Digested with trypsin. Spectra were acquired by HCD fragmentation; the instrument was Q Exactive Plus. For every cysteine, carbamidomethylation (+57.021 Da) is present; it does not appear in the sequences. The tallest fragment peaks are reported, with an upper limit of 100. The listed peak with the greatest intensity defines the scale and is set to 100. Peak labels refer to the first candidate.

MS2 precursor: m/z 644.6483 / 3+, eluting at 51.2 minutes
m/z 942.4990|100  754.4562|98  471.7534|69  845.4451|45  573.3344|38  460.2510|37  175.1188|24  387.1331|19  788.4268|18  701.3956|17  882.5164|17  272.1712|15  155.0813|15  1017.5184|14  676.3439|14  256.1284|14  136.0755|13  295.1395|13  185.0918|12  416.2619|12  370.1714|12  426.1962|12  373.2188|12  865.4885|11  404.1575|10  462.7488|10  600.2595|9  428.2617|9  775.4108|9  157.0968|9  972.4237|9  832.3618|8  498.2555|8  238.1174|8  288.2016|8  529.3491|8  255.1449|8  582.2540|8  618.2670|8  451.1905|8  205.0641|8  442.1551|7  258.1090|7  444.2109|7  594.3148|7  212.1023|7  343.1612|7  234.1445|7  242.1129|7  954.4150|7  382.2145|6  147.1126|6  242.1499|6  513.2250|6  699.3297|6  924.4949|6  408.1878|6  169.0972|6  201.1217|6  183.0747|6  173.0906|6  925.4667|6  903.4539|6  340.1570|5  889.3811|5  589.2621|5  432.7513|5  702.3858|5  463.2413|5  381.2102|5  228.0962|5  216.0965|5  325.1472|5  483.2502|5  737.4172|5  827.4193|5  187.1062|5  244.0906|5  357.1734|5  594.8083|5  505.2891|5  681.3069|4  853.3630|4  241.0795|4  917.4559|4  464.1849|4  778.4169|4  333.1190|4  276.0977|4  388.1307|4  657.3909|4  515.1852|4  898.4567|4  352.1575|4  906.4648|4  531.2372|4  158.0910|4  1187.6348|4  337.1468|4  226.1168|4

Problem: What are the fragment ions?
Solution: y1 +R = 175.1188; y2 +P = 272.1712; y3 +T = 373.2188; y4 +S = 460.2510; y5 +L = 573.3344; y6 +Q = 701.3956; y7 +S = 788.4268; y8 +G = 845.4451; y9 +P = 942.4990; y9++ = 471.7534; b2 +SP = 185.0918; b3 +A = 256.1284; b4 +S = 343.1612; b5 +T = 444.2109; b6 +S = 531.2372; b7 +S = 618.2670; b9 +VN(deam) = 832.3618; b10 +G = 889.3811; y1-NH3 = 158.0910; y2-NH3 = 255.1449; y9-H2O = 924.4949; y9-NH3 = 925.4667; y9-H2O++ = 462.7488; y9-NH3++ = 463.2413; b3-H2O = 238.1174; b4-H2O = 325.1472; b5-H2O = 426.1962; b6-H2O = 513.2250; b7-H2O = 600.2595; b8-H2O = 699.3297; b11-H2O = 972.4237; a2 = 157.0968; int(PG) = 155.0813; int(PA) = 169.0972; int(SV) = 187.1062; int(LS) = 201.1217; int(SQ) = 216.0965; int(PGS) = 242.1129; int(QL) = 242.1499; int(PAST) = 357.1734; int(PGSQ) = 370.1714

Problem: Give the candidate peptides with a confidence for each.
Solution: SPASTSSVN(deam)GTPGSQLSTPR
Estimated probability: 98%

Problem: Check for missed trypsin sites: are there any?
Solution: No missed cleavages.